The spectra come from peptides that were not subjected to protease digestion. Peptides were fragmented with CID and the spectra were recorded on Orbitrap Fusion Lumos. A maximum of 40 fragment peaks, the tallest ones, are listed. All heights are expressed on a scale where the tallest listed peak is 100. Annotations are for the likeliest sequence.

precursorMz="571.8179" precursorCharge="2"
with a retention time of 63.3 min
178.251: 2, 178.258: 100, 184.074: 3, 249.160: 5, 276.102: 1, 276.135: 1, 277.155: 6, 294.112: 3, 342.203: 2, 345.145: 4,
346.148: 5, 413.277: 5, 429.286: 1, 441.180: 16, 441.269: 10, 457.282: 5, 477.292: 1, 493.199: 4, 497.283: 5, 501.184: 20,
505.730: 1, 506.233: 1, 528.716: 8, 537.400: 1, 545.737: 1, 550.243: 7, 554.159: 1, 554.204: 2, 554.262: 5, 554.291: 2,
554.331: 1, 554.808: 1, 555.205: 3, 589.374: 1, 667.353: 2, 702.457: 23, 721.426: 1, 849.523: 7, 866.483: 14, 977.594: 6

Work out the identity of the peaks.
a_2 249.160, y_2-H2O 276.102, b_2 277.155, y_2 294.112, y_3 441.180, y_4 554.262, b_5 589.374, y_5 667.353, b_6 702.457, b_7 849.523, y_7 866.483, b_8 977.594

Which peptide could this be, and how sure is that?
YLAKLIFQM(ox)
Confidence: confident, 99%

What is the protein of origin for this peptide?
Ras GTPase-activating-like protein IQGAP1 (IQGAP1, P46940), residues 985 to 993; number of other genes with the same peptide: 2.